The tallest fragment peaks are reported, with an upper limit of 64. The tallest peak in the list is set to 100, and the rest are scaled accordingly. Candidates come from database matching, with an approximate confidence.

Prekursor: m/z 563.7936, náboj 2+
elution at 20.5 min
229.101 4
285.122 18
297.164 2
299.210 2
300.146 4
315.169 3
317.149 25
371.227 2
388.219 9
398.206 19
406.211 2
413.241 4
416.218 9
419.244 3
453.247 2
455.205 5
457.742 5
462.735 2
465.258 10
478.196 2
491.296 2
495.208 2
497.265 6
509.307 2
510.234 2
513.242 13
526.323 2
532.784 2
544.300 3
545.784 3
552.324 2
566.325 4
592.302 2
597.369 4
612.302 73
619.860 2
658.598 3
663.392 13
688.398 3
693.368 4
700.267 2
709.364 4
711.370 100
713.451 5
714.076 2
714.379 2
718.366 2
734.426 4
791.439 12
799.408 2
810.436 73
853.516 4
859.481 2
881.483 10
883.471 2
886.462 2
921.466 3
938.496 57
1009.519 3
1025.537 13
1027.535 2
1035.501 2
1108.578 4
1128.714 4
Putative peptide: TSGAVVVDIHE [99%]
Chemical formula: C48H79N13O18
Calculated mass: 1125.5666 Da
Intensity explained: 72%
Backbone bonds with an ion: 9 of 10
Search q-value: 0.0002
Precursor neutral mass: 1125.573 Da
Annotated peaks:
ion	m/z
y2	285.12
internal SGAV	315.17
b4	317.15
a5	388.22
y3	398.21
internal VVVD	413.24
b5	416.22
y4	513.24
y5	612.30
y6-H2O	693.37
y6	711.37
y7	810.44
y8	881.48
y9	938.50
y10	1025.54

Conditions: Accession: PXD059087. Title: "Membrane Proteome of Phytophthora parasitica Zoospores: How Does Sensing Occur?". Taxon: Phytophthora nicotianae. Sample conditions: material: zoospore flagella membrane fraction; time: zoospore stage; medium: V8 liquid medium, then 2% water agar for 7 days, zoospores released in water; extract: membrane-enriched (Mem-PER), SDS-PAGE gel band in-gel tryptic digest. enzyme=trypsin. Which instrument? timsTOF Pro.